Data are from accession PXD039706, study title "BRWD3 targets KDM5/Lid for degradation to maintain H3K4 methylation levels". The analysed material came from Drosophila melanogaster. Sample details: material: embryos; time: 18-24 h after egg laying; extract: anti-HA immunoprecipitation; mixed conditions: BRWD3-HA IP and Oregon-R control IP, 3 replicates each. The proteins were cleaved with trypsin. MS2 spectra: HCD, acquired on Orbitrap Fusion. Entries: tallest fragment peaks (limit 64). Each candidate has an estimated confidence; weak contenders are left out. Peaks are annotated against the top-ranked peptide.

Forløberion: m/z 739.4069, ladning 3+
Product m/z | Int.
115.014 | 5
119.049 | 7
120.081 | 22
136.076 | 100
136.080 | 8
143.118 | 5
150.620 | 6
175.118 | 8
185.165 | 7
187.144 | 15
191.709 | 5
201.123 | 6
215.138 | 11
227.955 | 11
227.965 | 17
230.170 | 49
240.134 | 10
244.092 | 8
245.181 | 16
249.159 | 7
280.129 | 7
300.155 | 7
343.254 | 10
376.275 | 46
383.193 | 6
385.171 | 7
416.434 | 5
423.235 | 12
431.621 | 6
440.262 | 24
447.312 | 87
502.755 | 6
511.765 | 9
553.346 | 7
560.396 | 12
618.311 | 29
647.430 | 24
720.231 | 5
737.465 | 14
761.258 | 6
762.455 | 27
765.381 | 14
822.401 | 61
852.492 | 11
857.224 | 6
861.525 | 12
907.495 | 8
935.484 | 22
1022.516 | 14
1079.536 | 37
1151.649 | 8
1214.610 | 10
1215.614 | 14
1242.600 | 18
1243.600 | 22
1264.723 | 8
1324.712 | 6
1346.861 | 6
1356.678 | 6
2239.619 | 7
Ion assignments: 376.275 = y1 +K[TMT6plex] | 447.312 = y2 +A | 560.396 = y3 +I | 647.430 = y4 +S | 762.455 = y5 +D | 861.525 = y6 +V | 343.254 = b1 +[TMT6plex]-I | 618.311 = b3 +C[Carbamidomethyl]D | 765.381 = b4 +F | 822.401 = b5 +G | 935.484 = b6 +I | 1022.516 = b7 +S | 1079.536 = b8 +G | 1242.600 = b9 +Y | 907.495 = a6 | 1214.610 = a9 | 201.123 = internal IS | 120.081 = immonium F | 136.076 = immonium Y | 230.170 = whole tag | 1215.614 = a9 iso1 | 1243.600 = b9 iso1
Rank 1: [TMT6plex]-IC[Carbamidomethyl]DFGISGYLVDSIAK[TMT6plex]
Estimated probability: 0.99
Explained intensity: 67%
Bonds covered: 14 of 15
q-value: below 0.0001
Taxon: Drosophila melanogaster
Stretches of unproven order: C2-D3